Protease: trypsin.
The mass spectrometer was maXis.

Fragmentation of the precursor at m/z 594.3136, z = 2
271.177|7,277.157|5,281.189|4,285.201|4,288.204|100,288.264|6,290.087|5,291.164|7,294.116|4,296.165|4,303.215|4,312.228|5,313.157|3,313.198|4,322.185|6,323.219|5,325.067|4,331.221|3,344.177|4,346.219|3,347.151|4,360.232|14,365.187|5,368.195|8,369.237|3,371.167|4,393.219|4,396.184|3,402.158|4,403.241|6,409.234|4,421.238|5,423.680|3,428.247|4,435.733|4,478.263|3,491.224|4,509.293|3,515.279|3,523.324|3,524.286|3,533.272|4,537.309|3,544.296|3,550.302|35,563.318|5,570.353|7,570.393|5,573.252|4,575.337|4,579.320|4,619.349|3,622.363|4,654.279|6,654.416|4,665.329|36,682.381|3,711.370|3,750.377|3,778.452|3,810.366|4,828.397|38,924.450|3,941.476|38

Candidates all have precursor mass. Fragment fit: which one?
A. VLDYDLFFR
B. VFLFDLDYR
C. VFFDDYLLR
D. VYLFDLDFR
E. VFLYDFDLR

The answer is E.

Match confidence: firm, 99%
Annotation: 288.204 = y2; 550.302 = y4; 665.329 = y5; 828.397 = y6; 941.476 = y7; 360.232 = b3; 271.177 = y2-NH3; 533.272 = y4-NH3; 924.450 = y7-NH3; 277.157 = internal-LY